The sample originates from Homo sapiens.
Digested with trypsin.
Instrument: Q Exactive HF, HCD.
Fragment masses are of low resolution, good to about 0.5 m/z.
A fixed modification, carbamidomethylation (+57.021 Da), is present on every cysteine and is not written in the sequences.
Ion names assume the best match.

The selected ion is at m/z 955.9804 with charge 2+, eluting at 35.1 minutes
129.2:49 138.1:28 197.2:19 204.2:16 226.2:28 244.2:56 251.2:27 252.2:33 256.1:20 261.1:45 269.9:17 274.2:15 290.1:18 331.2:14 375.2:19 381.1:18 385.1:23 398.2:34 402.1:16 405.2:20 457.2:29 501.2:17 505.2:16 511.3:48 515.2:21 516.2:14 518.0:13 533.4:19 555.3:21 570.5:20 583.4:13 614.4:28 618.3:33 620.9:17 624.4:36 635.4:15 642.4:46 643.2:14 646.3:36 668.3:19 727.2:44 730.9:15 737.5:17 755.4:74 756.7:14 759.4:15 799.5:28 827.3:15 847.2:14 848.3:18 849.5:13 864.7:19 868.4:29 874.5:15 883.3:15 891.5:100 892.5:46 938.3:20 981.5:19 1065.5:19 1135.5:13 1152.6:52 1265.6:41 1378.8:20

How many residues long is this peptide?
17 residues.

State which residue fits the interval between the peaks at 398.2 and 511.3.
Gap 113.1: leucine or isoleucine (L/I), residue mass 113.1.

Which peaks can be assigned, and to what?
y2 (261.1) | y3 (398.2) | y4 (511.3) | y5 (624.4) | y9 (1065.5) | y10 (1152.6) | y11 (1265.6) | y12 (1378.8) | y13 2+ (755.4) | b2 (244.2) | b3 (331.2) | b4 (402.1) | b6 (646.3) | b7 (759.4) | y1-H2O (129.2) | y3-NH3 (381.1) | y10-NH3 (1135.5) | b2-H2O (226.2) | b4-NH3 (385.1) | b5-H2O (515.2) | a6 (618.3) | b5 or y9 2+ (533.4)

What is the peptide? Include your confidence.
  KDSAMLLSGCSHLLHNK [99%]

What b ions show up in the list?
b2, b3, b4, b6 and b7.

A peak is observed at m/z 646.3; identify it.
mz=646.3; ion=b6; description=the first 6 residues (KDSAML), charge 1+